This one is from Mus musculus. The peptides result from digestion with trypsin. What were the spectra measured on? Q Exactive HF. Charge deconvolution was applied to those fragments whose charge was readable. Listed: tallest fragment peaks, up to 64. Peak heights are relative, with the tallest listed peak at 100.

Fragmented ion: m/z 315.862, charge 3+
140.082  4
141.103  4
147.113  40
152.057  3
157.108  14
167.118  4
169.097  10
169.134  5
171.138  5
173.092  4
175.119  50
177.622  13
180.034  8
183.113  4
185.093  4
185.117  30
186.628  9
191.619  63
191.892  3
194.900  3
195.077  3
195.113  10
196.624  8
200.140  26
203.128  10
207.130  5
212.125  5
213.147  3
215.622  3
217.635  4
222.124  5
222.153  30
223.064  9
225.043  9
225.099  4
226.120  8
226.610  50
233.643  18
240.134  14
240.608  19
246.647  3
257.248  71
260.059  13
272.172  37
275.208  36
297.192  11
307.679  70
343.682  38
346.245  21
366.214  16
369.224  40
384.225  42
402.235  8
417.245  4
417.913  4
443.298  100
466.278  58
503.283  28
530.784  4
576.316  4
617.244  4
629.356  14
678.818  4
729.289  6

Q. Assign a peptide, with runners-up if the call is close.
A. KATTTPAKK
Confidence in the match: 0.98

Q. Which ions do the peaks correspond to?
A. 147.113 [y1 +K] | 275.208 [y2 +K] | 346.245 [y3 +A] | 443.298 [y4 +P] | 222.153 [y4 2+] | 200.140 [b2 +KA] | 402.235 [b4 +TT] | 503.283 [b5 +T] | 183.113 [b2-NH3] | 384.225 [b4-H2O] | 297.192 [internal PAK]

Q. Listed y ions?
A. y1, y2, y3 and y4.

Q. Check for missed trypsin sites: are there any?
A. Yes, 2; the enzyme did not cut after K1 and K8.

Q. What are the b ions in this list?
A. b2, b4 and b5.

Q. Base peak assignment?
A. m/z 443.298 corresponds to y4, i.e. the last 4 residues (PAKK), charge 1+.